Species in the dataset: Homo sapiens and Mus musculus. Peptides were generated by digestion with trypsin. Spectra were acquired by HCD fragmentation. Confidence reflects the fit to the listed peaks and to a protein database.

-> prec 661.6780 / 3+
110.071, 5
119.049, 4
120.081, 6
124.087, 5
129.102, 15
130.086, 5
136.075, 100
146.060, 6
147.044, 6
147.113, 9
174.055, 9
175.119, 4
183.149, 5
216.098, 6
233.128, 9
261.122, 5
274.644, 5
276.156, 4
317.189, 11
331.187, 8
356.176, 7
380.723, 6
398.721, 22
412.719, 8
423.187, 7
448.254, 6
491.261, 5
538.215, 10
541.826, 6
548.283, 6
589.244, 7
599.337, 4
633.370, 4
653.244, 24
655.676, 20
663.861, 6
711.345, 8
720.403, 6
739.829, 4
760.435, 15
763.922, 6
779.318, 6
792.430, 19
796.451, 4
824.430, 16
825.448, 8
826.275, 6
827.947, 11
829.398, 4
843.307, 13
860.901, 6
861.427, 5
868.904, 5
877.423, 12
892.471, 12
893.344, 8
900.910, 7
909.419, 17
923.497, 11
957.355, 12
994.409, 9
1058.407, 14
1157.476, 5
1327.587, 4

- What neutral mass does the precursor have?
  First m/z − 1.00728, then × 3: 1982.012 Da.

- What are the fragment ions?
    175.119 y1
  541.826 y10^2+
  599.337 y11^2+
  663.861 y12^2+
  720.403 y13^2+
  763.922 y14^2+
  792.430 y15^2+
  827.947 y16^2+
  892.471 y17^2+
  655.676 prec-H2O^3+

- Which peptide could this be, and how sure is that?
  QAEAGSLEDVGSGRPQLLR - 99%

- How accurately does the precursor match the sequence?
  The computed m/z is 661.6800; the error is therefore -3.0 ppm.

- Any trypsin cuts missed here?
  Zero.

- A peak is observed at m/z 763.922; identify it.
  Peak m/z 763.922 -> y14^2+: the last 14 residues (SLEDVGSGRPQLLR), charge 2+.